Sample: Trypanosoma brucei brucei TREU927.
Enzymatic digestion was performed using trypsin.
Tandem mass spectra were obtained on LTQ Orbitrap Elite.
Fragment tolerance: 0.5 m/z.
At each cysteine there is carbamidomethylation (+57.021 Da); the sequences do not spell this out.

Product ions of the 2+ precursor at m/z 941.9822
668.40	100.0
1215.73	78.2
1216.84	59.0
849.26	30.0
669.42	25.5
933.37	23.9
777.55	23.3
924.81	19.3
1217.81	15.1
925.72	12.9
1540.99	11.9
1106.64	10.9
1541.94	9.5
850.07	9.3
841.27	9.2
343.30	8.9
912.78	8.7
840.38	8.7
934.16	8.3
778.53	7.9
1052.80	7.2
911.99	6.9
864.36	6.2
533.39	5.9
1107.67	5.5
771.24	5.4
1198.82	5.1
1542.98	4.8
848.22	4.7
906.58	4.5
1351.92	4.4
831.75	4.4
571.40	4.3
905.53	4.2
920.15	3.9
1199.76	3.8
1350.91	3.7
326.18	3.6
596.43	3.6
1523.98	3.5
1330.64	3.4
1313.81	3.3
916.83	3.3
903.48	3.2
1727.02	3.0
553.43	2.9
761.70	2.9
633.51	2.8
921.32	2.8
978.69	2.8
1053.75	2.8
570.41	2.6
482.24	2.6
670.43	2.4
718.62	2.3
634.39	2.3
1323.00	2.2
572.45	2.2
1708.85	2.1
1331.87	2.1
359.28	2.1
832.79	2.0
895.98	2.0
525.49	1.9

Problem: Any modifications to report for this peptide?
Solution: Negative.

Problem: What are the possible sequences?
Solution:
- GERPLDYFKPFPNFR - 99%

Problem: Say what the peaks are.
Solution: 326.18 b(3)-NH3+, 343.30 b(3)+, 525.49 a(5)+, 533.39 y(4)+, 553.43 b(5)+, 668.40 b(6)+, 669.42 b(6)+ isotope, 771.24 y(12)++, 777.55 y(6)+, 778.53 y(6)+ isotope, 849.26 y(13)++, 905.53 y(7)+, 933.37 precursor-H2O++, 978.69 b(8)+, 1052.80 y(8)+, 1053.75 y(8)+ isotope, 1106.64 b(9)+, 1107.67 b(9)+ isotope, 1215.73 y(9)+, 1216.84 y(9)+ isotope, 1313.81 y(10)-NH3+, 1330.64 y(10)+, 1350.91 b(11)+, 1540.99 y(12)+, 1541.94 y(12)+ isotope, 1708.85 b(14)+